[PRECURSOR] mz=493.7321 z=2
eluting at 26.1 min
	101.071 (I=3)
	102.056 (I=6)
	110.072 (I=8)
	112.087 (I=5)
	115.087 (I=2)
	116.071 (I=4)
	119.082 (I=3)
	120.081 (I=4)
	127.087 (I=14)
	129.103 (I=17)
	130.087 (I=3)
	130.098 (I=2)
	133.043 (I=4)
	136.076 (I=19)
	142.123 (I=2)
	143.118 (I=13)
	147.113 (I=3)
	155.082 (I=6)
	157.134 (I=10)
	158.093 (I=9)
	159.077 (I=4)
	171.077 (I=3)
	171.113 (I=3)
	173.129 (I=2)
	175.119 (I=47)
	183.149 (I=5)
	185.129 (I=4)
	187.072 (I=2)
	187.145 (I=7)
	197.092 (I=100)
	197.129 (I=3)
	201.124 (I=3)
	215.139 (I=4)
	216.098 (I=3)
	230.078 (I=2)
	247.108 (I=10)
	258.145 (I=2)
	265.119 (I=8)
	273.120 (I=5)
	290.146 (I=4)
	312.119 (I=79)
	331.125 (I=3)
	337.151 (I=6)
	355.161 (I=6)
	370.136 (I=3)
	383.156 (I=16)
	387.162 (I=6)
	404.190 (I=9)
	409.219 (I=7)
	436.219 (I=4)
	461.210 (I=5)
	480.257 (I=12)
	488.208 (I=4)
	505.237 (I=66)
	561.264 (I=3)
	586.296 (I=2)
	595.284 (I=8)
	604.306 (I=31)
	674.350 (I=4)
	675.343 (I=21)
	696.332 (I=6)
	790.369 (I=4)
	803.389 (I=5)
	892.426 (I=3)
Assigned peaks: 175.119 (y1+ +R), 290.146 (y2+ +D), 404.190 (y3+ +N), 505.237 (y4+ +T), 604.306 (y5+ +V), 675.343 (y6+ +A), 790.369 (y7+ +D), 197.092 (b2+ +VN[Ammonia-loss]), 312.119 (b3+ +D), 383.156 (b4+ +A), 158.093 (y1-NH3+), 273.120 (y2-NH3+), 387.162 (y3-NH3+), 488.208 (y4-NH3+), 586.296 (y5-H2O+), 355.161 (a4+), 143.118 (internal AV-CO), 159.077 (internal DA-CO), 171.113 (internal AV), 173.129 (internal VT-CO), 187.072 (internal DA), 201.124 (internal VT), 216.098 (internal TN), 230.078 (internal ND), 331.125 (internal TND), 112.087 (imm(R-NH3))
Plausible peptides: {"VN[Ammonia-loss]DAVTNDR": "75%"}
Measured neutral mass: 985.450 Da

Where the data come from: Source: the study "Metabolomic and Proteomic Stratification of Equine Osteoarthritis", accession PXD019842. Organism of origin: Equus caballus. Protease: trypsin. The experiment used Q Exactive as its mass spectrometer.